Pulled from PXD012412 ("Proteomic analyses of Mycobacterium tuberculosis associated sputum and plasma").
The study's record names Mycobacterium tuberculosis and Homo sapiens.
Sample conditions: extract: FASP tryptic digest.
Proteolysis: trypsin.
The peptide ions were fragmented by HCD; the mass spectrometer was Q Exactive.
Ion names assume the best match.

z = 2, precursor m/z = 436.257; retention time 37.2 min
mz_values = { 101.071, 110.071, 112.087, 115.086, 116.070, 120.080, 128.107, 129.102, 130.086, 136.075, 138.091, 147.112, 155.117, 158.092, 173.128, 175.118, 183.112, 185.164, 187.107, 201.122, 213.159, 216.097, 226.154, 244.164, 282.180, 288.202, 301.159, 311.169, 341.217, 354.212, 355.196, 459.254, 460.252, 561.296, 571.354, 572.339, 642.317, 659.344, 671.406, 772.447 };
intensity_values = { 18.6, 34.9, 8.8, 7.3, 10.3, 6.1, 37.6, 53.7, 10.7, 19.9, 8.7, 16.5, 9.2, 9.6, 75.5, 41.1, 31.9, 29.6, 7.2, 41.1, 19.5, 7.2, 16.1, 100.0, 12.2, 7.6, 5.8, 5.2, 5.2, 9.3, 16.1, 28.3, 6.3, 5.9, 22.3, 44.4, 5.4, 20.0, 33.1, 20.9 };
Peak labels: 147.11 -> y1+ +K, 244.16 -> y2+ +P, 213.16 -> b2+ +VL, 129.10 -> y1-H2O+, 130.09 -> y1-NH3+, 226.15 -> y2-H2O+, 185.16 -> a2+
Sequence: VLNGMLPK
How sure: strong, 85%
Other possibilities: none
Modifications: none
Chemical formula: C39H70N10O10S
Bonds covered: 3 of 7